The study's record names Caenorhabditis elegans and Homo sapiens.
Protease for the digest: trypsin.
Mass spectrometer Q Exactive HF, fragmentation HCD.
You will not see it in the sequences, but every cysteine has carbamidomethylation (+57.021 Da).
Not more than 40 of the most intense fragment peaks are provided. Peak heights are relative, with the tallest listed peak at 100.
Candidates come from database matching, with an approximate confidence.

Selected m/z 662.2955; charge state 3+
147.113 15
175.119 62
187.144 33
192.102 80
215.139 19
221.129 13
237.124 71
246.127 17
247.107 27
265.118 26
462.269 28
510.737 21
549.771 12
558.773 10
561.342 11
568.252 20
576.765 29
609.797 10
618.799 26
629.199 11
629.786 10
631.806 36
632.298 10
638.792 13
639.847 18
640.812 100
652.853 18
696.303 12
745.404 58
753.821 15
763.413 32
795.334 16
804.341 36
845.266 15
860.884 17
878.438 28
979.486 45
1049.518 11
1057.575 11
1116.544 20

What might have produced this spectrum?
YTITDDCHTDW(+15.99)VSTVR
Match confidence: probable, 90%

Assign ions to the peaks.
a2 237.124
y1 175.119
y6-18 745.404
y8 979.486
y13^2 804.341
internal TI-28 187.144
y6 763.413
y4 462.269
y7 878.438
b2-18 247.107
b2 265.118
y9 1116.544
internal TI 215.139
y14^2 860.884
y13-18^2 795.334
y12^2 753.821
y10^2 638.792
y9-18^2 549.771
y11^2 696.303
y5 561.342
y9^2 558.773
y10-18^2 629.786

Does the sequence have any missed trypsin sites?
The peptide contains none.

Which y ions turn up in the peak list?
y1, y4, y5, y6, y7, y8, y9, y10, y11, y12, y13 and y14.

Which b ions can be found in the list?
b2.